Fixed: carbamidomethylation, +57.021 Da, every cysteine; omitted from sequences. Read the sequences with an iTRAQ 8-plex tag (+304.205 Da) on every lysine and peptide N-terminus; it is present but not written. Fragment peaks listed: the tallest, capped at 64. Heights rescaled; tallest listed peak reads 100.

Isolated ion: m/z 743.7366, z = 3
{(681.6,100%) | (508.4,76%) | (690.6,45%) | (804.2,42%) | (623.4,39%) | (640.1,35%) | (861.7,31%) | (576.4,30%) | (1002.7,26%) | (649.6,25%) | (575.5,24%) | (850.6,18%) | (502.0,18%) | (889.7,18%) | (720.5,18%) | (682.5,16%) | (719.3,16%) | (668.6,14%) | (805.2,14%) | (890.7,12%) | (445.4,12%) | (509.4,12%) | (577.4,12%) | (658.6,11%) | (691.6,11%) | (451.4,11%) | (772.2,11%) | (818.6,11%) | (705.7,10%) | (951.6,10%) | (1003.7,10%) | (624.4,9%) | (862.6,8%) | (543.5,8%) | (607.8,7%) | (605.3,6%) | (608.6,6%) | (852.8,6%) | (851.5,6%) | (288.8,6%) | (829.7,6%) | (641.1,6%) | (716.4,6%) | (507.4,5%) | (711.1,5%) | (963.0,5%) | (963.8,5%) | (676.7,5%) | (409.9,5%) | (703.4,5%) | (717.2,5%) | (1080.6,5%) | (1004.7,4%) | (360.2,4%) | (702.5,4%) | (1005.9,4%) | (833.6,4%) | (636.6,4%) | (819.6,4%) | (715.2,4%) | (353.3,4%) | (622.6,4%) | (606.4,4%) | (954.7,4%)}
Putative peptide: RDEIAIM[Oxidation]ETINN[Deamidated]GK
Reliability: 98%
Mods: oxidation on M7 and deamidation on N12; Theoretical neutral mass: 2228.1932 Da; Mass error: -2.3 ppm; Bond coverage: 11 of 13; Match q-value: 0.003; Neutral mass: 2228.188 Da
Fragment matches: 451.4 [y1]; 508.4 [y2]; 623.4 [y3]; 850.6 [y5]; 951.6 [y6]; 1080.6 [y7]; 576.4 [b2]; 288.8 [b2++]; 353.3 [b3++]; 409.9 [b4++]; 889.7 [b5]; 445.4 [b5++]; 1002.7 [b6]; 502.0 [b6++]; 575.5 [b7++]; 640.1 [b8++]; 690.6 [b9++]; 804.2 [b11++]; 861.7 [b12++]; 720.5 [y4-NH3]; 833.6 [y5-NH3]; 681.6 [b9-H2O++]; 818.6 [b4 or y12-H2O++]; 509.4 [y2 isotope]; 577.4 [b2 isotope]; 624.4 [y3 isotope]; 851.5 [y5 isotope]; 890.7 [b5 isotope]; 1003.7 [b6 isotope]

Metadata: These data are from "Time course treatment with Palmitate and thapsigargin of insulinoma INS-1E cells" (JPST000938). Material from Rattus rattus was analysed. Sample details: material: INS-1E insulinoma cells; strain: INS-1E. The peptides come from proteins digested with trypsin. Instrument = LTQ Orbitrap Velos; fragmentation = CID. Low-resolution MS/MS; allow 0.5 m/z on fragment masses.